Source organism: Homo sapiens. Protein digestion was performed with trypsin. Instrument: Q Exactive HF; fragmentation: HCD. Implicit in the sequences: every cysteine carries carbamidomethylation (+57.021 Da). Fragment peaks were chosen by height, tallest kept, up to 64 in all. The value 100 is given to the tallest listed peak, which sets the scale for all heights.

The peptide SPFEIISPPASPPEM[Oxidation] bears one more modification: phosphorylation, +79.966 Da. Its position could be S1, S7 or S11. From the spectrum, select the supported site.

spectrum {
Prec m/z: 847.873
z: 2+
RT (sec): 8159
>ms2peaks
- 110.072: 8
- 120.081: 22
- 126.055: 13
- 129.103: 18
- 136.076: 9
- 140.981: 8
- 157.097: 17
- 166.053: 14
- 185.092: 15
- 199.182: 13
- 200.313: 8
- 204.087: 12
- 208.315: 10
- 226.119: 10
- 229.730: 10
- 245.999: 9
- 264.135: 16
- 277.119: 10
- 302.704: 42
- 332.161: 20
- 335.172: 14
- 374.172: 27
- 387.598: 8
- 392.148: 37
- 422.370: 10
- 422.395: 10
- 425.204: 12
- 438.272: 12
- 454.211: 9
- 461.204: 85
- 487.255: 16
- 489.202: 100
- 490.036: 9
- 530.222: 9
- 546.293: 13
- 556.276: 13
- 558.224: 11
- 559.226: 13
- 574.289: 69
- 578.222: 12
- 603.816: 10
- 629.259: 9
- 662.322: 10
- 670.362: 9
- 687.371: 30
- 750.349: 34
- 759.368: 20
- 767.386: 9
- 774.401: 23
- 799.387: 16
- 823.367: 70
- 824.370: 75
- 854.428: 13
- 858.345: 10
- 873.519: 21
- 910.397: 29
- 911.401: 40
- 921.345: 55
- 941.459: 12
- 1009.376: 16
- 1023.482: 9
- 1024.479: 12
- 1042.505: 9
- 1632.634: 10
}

There is a fit between b7 at 774.401 and y8 at 921.345 and S11, and none between b7 at 774.401 and y8 at 921.345 and S7. The ion evidence from b4 at 461.204, b5 at 574.289 and y8 at 921.345 matches a modified S11 and not a modification on S1. Position of the modification: S11. Written out: SPFEIISPPAS[Phospho]PPEM[Oxidation].

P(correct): 0.99
Marked peaks: 120.081 (F immonium), 157.097 (a2), 166.053 (y1), 185.092 (b2), 277.119 (internal FE), 332.161 (b3), 374.172 (internal PFE), 392.148 (y3), 425.204 (y4-CH4SO), 461.204 (b4), 487.255 (internal PFEI), 489.202 (y4), 546.293 (a5), 556.276 (b5-H2O), 558.224 (y5-H3PO4), 574.289 (b5), 629.259 (y6-H3PO4), 687.371 (b6), 774.401 (b7), 823.367 (y8-H3PO4), 910.397 (y9-H3PO4), 921.345 (y8), 1023.482 (y10-H3PO4)